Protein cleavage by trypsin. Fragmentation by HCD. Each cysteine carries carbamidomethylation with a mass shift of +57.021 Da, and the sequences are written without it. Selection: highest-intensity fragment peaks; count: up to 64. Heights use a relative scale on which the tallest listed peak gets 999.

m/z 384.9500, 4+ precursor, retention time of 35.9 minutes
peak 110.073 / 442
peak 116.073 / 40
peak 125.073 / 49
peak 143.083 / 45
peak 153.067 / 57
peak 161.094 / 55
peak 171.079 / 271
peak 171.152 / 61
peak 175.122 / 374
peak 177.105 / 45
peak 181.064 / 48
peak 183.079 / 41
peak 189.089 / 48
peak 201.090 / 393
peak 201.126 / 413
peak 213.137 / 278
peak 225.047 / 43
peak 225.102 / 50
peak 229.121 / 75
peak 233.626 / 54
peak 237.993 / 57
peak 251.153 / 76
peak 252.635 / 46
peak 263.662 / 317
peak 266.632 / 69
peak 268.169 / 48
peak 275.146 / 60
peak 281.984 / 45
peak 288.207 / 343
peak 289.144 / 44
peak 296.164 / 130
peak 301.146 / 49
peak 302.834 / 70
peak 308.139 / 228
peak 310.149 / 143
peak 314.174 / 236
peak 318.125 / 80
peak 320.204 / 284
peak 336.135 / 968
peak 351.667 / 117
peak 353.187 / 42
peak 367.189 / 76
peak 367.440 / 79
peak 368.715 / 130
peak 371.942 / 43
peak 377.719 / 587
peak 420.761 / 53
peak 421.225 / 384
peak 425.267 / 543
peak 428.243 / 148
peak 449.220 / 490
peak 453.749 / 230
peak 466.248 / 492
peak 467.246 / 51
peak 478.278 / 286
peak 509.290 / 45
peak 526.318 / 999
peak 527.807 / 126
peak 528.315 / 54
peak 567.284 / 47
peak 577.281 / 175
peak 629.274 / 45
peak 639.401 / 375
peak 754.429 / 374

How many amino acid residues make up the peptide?
It has 13 residues.

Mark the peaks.
110.073 (H immonium), 175.122 (y1), 189.089 (a2), 201.126 (int(N[+0.9840]L-CO)), 213.137 (y3++), 225.102 (int(SH)), 229.121 (int(N[+0.9840]L)), 251.153 (int(HL)), 263.662 (y4++), 288.207 (y2), 289.144 (b5-H2O++), 320.204 (y5++), 336.135 (b3-H2O), 368.715 (y6-H2O++), 377.719 (y6++), 425.267 (y3), 428.243 (y7++), 449.220 (b4-H2O), 466.248 (int(SHLQ)), 509.290 (y4-NH3), 526.318 (y4), 577.281 (b5-H2O), 639.401 (y5), 754.429 (y6)

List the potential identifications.
ESHLQSTN[+0.9840]LTHLR
Confidence in the match: confident